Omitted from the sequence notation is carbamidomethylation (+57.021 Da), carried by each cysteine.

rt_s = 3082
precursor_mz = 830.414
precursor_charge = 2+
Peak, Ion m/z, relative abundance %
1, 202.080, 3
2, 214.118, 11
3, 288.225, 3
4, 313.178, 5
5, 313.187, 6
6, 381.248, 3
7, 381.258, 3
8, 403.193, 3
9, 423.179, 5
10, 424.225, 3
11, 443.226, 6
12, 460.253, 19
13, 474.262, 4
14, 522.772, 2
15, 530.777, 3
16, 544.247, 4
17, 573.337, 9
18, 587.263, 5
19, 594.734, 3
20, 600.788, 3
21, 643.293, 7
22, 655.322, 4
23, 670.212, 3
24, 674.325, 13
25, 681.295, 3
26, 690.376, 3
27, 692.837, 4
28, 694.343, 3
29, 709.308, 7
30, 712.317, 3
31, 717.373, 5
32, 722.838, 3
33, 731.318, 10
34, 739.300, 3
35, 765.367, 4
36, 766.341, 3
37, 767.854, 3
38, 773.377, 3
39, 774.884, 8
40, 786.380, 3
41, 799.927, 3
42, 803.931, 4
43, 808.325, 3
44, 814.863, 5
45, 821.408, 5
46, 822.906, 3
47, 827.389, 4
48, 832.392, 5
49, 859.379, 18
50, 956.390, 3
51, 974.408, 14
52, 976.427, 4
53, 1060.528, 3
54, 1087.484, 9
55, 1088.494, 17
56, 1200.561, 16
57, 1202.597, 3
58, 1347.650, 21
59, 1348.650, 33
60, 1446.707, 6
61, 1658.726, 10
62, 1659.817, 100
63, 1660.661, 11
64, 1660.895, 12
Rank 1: NVVFIIDQSGSMHGR, very strong
Theoretical neutral mass: 1658.8199 Da
Explained intensity: 61%
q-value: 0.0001
Fragment ions: b2 (214.118), b3 (313.187), b4-NH3 (443.226), b4 (460.253), y10++ (544.247), b5 (573.337), y5 (587.263), y11++ (600.788), y12++ (674.325), y7 (731.318), precursor-H2O++ (821.408), y8 (859.379), y9-H2O (956.390), y9 (974.408), y10 (1087.484), y11 (1200.561), y12 (1347.650), y12 isotope (1348.650), y13 (1446.707), precursor (1659.817)

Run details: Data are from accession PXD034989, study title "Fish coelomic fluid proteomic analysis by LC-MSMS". The protein sample was treated with trypsin for digestion. Acquisition was done on timsTOF Pro.